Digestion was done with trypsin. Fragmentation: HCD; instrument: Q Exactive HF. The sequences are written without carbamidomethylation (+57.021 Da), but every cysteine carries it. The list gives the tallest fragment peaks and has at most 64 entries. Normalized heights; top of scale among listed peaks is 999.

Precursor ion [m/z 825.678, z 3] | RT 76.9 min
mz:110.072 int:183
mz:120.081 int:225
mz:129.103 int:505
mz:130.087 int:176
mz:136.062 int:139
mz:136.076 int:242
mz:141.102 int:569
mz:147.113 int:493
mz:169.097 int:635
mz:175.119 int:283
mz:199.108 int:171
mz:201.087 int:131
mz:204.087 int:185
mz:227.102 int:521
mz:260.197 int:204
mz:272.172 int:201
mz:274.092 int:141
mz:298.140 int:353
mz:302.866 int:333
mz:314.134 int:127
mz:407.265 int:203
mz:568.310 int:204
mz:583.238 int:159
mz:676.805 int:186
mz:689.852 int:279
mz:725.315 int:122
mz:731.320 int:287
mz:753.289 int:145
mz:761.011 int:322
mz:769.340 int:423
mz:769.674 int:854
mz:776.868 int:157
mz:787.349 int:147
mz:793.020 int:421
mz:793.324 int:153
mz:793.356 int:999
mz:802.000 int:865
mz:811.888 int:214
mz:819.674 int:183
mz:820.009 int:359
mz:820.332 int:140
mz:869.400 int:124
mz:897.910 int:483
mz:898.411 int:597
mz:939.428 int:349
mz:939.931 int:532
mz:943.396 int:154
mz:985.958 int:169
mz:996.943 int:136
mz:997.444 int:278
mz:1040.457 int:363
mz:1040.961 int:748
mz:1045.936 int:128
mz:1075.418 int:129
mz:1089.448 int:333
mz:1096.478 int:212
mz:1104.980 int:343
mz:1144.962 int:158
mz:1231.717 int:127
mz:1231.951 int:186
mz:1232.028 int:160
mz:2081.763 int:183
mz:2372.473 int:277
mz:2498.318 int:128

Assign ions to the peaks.
793.36,parent-H3PO4+++ isotope
802.00,y20+++
1040.96,y18-H3PO4++ isotope
169.10,b2
898.41,y15++ isotope
141.10,a2
939.93,y16-H3PO4++ isotope
129.10,y1-H2O
147.11,y1
897.91,y15++
793.02,parent-H3PO4+++
1040.46,y18-H3PO4++
820.01,parent-NH3+++
298.14,b3
939.43,y16-H3PO4++
1104.98,y19-H3PO4++
1089.45,y18++
689.85,y11++
997.44,y17-H3PO4++ isotope
120.08,imm. F
811.89,y13++
260.20,y2
568.31,y9++
407.27,y3
819.67,parent-H2O+++
130.09,y1-NH3
583.24,b6-H3PO4
1144.96,y19-H2O++
996.94,y17-H3PO4++
1045.94,y17++
314.13,int(PES)
869.40,y14++

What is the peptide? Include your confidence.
{"APESDT(ph)GDEDQDQERDTVFLK": "very high, 99%"}